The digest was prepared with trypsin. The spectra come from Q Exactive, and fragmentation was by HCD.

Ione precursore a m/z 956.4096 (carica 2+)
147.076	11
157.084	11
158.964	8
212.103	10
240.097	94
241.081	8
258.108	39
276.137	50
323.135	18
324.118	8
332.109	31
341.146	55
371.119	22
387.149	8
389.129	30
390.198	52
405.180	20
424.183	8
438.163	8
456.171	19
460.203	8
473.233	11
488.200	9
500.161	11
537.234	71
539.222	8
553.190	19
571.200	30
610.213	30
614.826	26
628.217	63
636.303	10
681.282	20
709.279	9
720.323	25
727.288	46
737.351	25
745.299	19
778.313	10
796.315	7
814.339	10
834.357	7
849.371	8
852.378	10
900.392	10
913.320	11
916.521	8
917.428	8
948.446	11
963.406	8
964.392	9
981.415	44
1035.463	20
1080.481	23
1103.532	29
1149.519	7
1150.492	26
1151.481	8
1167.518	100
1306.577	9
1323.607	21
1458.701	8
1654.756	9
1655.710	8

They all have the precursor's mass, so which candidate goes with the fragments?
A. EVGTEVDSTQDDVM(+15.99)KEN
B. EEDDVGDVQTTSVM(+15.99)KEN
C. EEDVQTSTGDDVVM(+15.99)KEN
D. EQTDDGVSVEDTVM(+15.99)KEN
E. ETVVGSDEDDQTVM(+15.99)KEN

Final answer: D, EQTDDGVSVEDTVM(+15.99)KEN. Compare the matched b and y ions: 3 for A, 3 for B, 4 for C, 11 for D and 4 for E.

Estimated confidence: almost certain, 99%
Explained peaks: {"y10": 1167.518, "b2-H2O": 240.097, "y4": 537.234, "b6-H2O": 628.217, "b3-H2O": 341.146, "y3": 390.198, "internal M(+15.99)K": 276.137, "b7-H2O": 727.288, "y8": 981.415, "b2": 258.108, "internal TDD": 332.109, "b5-H2O": 571.200, "internal TDDG": 389.129, "y10-NH3": 1150.492, "y6-NH3": 720.323, "y6": 737.351, "y9": 1080.481, "y12": 1323.607, "internal M(+15.99)KE": 405.180, "b4-H2O": 456.171, "b7": 745.299, "y4-CH4SO": 473.233, "y7": 852.378, "y5": 636.303, "y8-NH3": 964.392, "y12-NH3": 1306.577, "y8-H2O": 963.406, "b2-NH3": 241.081, "internal DDGV": 387.149, "y7-H2O": 834.357, "y10-H2O": 1149.519}